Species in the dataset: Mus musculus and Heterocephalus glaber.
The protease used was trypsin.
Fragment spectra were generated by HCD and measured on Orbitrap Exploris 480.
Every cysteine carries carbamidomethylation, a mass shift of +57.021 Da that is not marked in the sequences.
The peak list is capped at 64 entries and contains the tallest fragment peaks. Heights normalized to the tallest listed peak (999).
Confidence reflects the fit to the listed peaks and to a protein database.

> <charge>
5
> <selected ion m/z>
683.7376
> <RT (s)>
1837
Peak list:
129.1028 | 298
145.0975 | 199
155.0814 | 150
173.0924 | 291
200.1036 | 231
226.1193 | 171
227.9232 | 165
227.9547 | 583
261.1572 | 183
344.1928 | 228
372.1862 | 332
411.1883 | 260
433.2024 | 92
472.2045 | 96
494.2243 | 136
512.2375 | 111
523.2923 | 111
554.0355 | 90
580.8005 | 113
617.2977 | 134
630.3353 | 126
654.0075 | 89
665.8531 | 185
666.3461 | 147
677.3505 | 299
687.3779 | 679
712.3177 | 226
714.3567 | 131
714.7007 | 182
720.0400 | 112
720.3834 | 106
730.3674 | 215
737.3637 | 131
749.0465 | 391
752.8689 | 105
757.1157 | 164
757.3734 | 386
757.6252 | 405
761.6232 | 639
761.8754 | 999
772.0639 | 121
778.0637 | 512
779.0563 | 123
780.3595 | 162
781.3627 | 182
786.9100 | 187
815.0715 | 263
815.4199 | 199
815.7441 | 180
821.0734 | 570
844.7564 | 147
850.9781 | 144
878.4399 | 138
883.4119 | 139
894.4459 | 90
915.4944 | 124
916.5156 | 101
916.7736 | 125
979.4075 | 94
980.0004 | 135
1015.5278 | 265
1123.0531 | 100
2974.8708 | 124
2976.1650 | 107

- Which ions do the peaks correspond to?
  687.38 y6; 344.19 y6^2+; 916.52 y8 +TK; 523.29 y9^2+ +E; 580.80 y10^2+ +D; 630.34 y11^2+ +V; 665.85 y12^2+ +A; 730.37 y13^2+ +E; 786.91 y14^2+ +L; 850.98 y15^2+ +K; 915.49 y16^2+ +E; 980.00 y17^2+ +E; 1015.53 y18^2+ +A; 677.35 y18^3+; 720.04 y19^3+ +Q; 1123.05 y20^2+ +S; 749.05 y20^3+; 778.06 y21^3+ +S; 821.07 y22^3+ +E; 844.76 y23^3+ +A; 878.44 y24^3+ +T; 916.77 y25^3+ +D; 173.09 b2 +AT; 372.19 b4 +AQ; 883.41 b9; 155.08 b2-18; 226.12 b3-18; 145.10 a2; 200.10 internal-AQ; 411.19 internal-PPTD; 512.24 internal-PPTDT

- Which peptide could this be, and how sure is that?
  ATAQPPTDTAESSQAEEKLEAVDETKPKESAR (prob. 99%)

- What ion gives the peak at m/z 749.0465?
  The annotation at m/z 749.0465 is y20^3+, which stands for the last 20 residues (SQAEEKLEAVDETKPKESAR), charge 3+.

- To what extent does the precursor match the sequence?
  +2.4 ppm, based on a calculated m/z of 683.7360.

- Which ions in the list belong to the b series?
  b2, b4 and b9.